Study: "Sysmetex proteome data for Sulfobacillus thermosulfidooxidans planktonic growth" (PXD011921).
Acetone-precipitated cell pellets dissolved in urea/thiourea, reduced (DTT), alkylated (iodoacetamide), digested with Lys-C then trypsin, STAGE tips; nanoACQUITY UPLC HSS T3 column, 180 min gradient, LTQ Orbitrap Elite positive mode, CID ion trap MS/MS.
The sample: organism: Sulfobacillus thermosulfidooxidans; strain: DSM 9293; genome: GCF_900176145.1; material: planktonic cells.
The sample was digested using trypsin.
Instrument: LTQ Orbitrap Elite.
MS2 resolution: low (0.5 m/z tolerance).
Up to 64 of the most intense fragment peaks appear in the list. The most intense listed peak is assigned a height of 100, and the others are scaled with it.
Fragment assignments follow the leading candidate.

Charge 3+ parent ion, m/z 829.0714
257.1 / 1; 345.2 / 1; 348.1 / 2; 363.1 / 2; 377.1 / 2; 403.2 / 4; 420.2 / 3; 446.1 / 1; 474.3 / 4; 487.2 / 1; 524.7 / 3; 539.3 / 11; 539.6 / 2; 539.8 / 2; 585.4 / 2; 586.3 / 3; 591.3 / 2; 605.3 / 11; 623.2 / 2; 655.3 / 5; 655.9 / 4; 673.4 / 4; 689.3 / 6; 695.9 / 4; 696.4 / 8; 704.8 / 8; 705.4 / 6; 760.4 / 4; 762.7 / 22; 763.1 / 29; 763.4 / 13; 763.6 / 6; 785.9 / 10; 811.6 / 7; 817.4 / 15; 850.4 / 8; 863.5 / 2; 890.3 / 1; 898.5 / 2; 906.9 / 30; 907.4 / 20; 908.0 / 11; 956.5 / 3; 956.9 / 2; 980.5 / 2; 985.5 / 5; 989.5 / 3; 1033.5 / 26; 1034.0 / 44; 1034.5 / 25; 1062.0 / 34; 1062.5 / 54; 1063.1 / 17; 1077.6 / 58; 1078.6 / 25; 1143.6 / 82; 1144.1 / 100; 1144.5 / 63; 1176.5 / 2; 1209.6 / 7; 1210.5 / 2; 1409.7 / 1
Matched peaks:
m/z 689.3: y7
m/z 760.4: y8 +A
m/z 980.5: y10 +GY
m/z 1077.6: y11 +P
m/z 539.3: y11^2
m/z 1176.5: y12 +V
m/z 785.9: y15^2 +EQH
m/z 850.4: y16^2 +E
m/z 906.9: y17^2 +I
m/z 605.3: y17^3
m/z 1033.5: y20^2 +PGV
m/z 1062.0: y21^2 +G
m/z 1144.1: y22^2 +Y
m/z 763.1: y22^3
m/z 363.1: b3 +AQY
m/z 420.2: b4 +G
m/z 673.4: b7 +PGV
m/z 704.8: b13^2
m/z 403.2: b4-NH3
m/z 695.9: b13-H2O^2
m/z 1078.6: y11 13C
Putative peptide: AQYGPGVIEEQHVPGYADEAGVAK
Certainty: 99%
Modifications: none
Chemical formula: C110H165N29O37
Calculated mass: 2484.1921 Da
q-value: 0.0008
Precursor neutral mass: 2484.192 Da